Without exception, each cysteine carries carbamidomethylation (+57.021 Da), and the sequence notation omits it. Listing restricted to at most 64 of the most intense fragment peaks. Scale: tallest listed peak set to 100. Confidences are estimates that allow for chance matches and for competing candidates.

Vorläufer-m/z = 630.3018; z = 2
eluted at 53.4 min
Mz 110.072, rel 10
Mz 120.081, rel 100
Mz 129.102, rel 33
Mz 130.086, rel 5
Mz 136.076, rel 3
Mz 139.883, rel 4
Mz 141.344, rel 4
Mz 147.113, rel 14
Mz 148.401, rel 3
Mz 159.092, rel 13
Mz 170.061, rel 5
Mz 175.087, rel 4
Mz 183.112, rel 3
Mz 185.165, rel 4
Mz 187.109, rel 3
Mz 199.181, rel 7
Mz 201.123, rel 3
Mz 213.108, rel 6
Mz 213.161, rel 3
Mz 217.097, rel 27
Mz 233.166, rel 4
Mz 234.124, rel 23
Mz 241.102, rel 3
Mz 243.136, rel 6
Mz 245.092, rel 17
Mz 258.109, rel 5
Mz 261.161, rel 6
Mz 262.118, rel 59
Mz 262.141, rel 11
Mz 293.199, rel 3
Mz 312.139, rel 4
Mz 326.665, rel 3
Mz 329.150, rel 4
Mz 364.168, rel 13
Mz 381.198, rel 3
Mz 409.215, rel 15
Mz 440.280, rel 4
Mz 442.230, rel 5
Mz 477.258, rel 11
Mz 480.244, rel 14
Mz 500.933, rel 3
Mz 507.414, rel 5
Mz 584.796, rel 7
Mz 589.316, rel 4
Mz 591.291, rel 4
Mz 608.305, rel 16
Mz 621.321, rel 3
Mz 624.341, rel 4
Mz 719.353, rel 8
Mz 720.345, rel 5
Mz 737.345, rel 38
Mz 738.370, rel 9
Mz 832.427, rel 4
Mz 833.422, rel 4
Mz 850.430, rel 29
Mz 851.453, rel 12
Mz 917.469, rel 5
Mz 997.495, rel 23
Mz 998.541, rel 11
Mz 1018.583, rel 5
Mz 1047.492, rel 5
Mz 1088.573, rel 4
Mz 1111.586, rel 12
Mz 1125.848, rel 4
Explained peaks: 147.113: y1 +K, 262.141: y2 +D, 409.215: y3 +F, 480.244: y4 +A, 608.305: y5 +Q, 737.345: y6 +E, 850.430: y7 +L, 262.118: b2 +FN, 129.102: y1-H2O, 130.086: y1-NH3, 832.427: y7-H2O, 245.092: b2-NH3, 234.124: a2, 381.198: a3, 233.166: internal FL-CO, 243.136: internal LE, 258.109: internal EQ, 261.161: internal FL, 442.230: internal LEQA, 120.081: imm F
Putative peptide: FNFLEQAFDK selected as M+1 85%
Mods: none
Formula: C60H83N13O17
Matched intensity: 59%
Protein: BTB/POZ domain-containing protein KCTD12 (KCTD12, Q96CX2)
Position in protein: 274-283
Taxon: Homo sapiens
Order not shown by the fragments: F1-N2

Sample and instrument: Origin (species): Homo sapiens. The proteins had been digested by trypsin. Spectra were acquired by HCD fragmentation.